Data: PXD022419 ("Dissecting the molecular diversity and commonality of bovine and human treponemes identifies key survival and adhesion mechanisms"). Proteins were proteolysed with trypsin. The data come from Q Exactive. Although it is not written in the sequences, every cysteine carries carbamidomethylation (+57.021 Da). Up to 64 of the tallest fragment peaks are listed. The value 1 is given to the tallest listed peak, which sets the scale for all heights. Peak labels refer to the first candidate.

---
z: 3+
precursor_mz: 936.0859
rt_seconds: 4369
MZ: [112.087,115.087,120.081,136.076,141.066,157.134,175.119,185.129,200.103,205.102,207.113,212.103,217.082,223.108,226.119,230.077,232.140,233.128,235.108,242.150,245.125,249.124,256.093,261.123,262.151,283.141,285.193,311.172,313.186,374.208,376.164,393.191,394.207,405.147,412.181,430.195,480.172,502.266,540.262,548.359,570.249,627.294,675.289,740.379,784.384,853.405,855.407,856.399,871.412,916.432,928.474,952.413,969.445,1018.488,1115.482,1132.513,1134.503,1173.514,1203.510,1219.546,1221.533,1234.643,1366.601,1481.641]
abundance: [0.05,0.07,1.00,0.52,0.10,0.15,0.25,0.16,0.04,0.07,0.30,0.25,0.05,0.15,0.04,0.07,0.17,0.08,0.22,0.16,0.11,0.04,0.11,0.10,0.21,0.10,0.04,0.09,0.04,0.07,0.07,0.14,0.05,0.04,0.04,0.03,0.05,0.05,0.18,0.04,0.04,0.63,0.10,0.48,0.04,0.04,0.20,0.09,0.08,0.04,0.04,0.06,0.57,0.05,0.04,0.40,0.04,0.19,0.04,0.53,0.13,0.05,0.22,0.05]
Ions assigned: y1 at 175.119, y2 at 262.151, y3 at 393.191, y4 at 540.262, y5 at 627.294, y6 at 740.379, y7 at 855.407, y8 at 969.445, y9 at 1132.513, y10 at 1219.546, y11 at 1366.601, y12 at 1481.641, b2 at 185.129, b3 at 242.150, b4 at 313.186, y2-NH3 at 245.125, y3-NH3 at 376.164, y8-NH3 at 952.413, y9-NH3 at 1115.482, y11-NH3++ at 675.289, b9-H2O at 784.384, b10-H2O at 871.412, b11-H2O at 1018.488, a2 at 157.134, a4 at 285.193, int(AGA) at 200.103, int(SF-CO) at 207.113, int(TD) at 217.082, int(ND) at 230.077, int(SF) at 235.108, int(MGTD) at 405.147, int(NDIS) at 430.195, int(SYND) at 480.172, imm R-NH3 at 112.087, imm F at 120.081, imm Y at 136.076
Call: IAGATEGTTSFMGTDFSYNDISFMSR (confidence 99%)
Mods: none; Calculated mass: 2805.2262 Da; Error: +3.4 ppm; Matched intensity: 76%; Backbone bonds with an ion: 15 of 25; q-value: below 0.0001